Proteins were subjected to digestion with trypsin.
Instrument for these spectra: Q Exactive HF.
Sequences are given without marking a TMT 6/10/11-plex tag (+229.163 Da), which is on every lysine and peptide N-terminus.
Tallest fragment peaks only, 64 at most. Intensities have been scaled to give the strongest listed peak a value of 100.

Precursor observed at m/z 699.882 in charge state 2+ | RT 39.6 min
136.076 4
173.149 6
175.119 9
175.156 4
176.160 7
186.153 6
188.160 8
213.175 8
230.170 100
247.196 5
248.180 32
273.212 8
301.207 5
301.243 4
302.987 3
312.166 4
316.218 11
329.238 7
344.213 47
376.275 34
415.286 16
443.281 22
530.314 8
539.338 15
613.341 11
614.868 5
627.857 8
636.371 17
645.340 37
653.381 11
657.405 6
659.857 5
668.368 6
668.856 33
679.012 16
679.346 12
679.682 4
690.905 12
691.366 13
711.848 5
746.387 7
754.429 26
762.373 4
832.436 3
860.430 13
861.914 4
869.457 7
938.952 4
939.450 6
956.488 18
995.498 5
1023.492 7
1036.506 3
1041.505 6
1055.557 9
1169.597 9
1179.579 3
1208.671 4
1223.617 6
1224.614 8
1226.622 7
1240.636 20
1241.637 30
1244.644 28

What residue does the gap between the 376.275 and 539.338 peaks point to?
Subtraction gives 163.063, which matches the residue mass of tyrosine (Y) (163.063).

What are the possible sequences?
NVSDTNYK (prob. 99%)

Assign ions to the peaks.
136.08 imm(Y); 230.17 intact tag; 316.22 a1; 344.21 b1; 376.28 y1; 415.29 a2; 443.28 b2; 530.31 b3; 539.34 y2; 645.34 b4; 653.38 y3; 691.37 p-NH3^2; 746.39 b5; 754.43 y4; 832.44 a6; 860.43 b6; 869.46 y5; 956.49 y6; 995.50 a7; 1023.49 b7; 1055.56 y7

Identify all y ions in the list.
y1, y2, y3, y4, y5, y6 and y7.

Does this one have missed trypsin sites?
No.

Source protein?
Nebulin (NEB, F6U1P4), residues 6895 to 6902.